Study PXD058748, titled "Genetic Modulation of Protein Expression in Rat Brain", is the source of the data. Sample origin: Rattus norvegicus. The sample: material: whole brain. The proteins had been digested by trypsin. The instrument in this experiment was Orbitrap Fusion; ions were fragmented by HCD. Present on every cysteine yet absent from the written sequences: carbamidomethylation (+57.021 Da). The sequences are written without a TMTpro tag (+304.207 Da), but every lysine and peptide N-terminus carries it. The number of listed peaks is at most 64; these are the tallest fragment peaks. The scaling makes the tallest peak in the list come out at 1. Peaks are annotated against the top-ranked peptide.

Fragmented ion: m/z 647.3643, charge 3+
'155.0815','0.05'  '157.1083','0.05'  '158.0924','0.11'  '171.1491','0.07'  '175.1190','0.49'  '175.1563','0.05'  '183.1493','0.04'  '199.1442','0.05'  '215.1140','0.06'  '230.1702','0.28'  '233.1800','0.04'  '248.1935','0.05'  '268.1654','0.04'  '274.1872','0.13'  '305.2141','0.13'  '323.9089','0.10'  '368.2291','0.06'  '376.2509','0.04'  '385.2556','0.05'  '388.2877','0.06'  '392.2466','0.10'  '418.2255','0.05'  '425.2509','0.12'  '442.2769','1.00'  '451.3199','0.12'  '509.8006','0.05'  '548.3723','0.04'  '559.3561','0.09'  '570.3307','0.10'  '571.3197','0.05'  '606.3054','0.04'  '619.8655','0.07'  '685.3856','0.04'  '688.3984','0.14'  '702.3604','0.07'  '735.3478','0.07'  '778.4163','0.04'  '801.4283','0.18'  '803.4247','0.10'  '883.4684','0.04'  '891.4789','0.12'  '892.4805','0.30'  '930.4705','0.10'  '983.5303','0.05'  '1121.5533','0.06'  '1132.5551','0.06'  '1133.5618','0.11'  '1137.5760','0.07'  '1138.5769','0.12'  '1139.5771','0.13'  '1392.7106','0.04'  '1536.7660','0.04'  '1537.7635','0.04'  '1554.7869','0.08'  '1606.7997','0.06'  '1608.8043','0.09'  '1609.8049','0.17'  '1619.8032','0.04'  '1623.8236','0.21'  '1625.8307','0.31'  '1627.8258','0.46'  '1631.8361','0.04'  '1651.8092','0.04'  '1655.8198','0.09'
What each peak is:
| m/z | ion |
|---|---|
| 175.1190 | y(1) |
| 385.2556 | y(3) |
| 442.2769 | y(4) |
| 571.3197 | y(5) |
| 702.3604 | y(6) |
| 801.4283 | y(7) |
| 930.4705 | y(8) |
| 392.2466 | b(1) |
| 570.3307 | b(5)++ |
| 619.8655 | b(6)++ |
| 685.3856 | b(7)++ |
| 778.4163 | b(9)++ |
| 157.1083 | y(1)-H2O |
| 158.0924 | y(1)-NH3 |
| 368.2291 | y(3)-NH3 |
| 425.2509 | y(4)-NH3 |
| 268.1654 | int GPL |
| 305.2141 | tag ion |
Best candidate: SGKEEVMEGPLR (very high, 99%)
Calculated monoisotopic mass: 1939.0694 Da
Mass error: +0.9 ppm
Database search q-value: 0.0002
Protein match: Intercellular adhesion molecule 5 (Icam5, D4A435)
Measured neutral mass: 1939.071 Da
Residues the ladder does not order: G2-E4, P10-L11